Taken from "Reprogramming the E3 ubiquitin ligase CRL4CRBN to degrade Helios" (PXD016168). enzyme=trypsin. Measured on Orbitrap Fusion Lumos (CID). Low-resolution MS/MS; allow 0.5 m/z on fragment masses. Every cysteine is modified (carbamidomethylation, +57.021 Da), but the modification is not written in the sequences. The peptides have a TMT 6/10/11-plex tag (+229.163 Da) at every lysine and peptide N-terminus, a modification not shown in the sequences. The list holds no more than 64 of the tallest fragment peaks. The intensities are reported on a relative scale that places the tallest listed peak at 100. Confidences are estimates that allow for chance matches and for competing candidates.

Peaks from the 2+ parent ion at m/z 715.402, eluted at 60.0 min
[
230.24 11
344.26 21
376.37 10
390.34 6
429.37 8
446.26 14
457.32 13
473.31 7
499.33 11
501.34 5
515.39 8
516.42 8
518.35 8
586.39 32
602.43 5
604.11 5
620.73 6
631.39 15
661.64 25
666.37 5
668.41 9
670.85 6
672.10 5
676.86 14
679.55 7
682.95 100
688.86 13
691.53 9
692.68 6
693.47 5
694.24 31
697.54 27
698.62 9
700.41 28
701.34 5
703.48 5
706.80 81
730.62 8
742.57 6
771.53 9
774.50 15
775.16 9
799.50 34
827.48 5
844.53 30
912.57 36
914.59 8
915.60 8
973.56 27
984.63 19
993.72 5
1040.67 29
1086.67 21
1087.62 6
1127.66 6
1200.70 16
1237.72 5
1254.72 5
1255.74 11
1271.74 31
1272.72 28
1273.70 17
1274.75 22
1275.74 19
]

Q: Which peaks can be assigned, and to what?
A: 390.34 = y3 +SQR | 518.35 = y4 +Q | 631.39 = y5 +I | 844.53 = y7 +NV | 973.56 = y8 +E | 1086.67 = y9 +L | 344.26 = b1 +N | 457.32 = b2 +L | 586.39 = b3 +E | 700.41 = b4 +N | 799.50 = b5 +V | 912.57 = b6 +I | 1040.67 = b7 +Q | 1127.66 = b8 +S | 1255.74 = b9 +Q | 501.34 = y4-NH3 | 827.48 = y7-NH3 | 1237.72 = b9-H2O | 429.37 = a2 | 771.53 = a5 | 706.80 = precursor-H2O 2+ | 701.34 = b4 iso1 | 1087.62 = y9 iso1

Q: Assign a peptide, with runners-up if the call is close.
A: NLENVIQSQR
Chance of being right: 99%